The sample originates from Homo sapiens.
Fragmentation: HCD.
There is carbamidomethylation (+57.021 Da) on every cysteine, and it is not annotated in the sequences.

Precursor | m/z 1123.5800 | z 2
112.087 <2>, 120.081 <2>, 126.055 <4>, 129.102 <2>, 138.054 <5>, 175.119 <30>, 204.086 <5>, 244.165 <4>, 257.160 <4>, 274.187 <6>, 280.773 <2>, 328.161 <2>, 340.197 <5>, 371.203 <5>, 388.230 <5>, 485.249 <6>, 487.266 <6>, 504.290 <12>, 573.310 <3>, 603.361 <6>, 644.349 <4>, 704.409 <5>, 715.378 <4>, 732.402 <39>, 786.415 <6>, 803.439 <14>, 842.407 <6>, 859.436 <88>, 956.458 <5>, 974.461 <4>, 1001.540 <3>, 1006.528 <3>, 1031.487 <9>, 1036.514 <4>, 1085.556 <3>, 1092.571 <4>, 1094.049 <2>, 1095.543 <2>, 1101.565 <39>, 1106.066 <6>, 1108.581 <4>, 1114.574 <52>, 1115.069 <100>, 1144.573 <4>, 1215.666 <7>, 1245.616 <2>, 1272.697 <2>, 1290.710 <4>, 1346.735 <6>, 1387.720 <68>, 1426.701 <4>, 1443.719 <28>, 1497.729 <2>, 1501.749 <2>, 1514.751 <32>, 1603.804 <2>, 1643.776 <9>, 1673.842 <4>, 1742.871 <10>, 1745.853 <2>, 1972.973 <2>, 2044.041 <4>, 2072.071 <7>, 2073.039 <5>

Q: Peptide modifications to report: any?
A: The answer is no.

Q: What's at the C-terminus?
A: R (arginine).

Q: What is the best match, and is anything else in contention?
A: FSLRVEAPTTLGDNTAANNVR, 99%

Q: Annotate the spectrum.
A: imm R-NH3 at 112.087, imm F at 120.081, y1 at 175.119, y2-NH3 at 257.160, y2 at 274.187, internal NNV at 328.161, y3-NH3 at 371.203, y3 at 388.230, y4-NH3 at 485.249, b4-NH3 at 487.266, b4 at 504.290, y5 at 573.310, b5 at 603.361, y6 at 644.349, a6 at 704.409, b6-NH3 at 715.378, b6 at 732.402, b7-NH3 at 786.415, b7 at 803.439, y8-NH3 at 842.407, y8 at 859.436, y9-H2O at 956.458, y9 at 974.461, b9 at 1001.540, y19 2+ at 1006.528, y10 at 1031.487, b20 2+ at 1036.514, b10-NH3 at 1085.556, prec-H2O 2+ at 1114.574, prec-NH3 2+ at 1115.069, y11 at 1144.573, b11 at 1215.666, y12 at 1245.616, b12 at 1272.697, b13 at 1387.720, y14-NH3 at 1426.701, y14 at 1443.719, y15-NH3 at 1497.729, b14 at 1501.749, y15 at 1514.751, b16 at 1673.842, y17 at 1742.871, b19 at 1972.973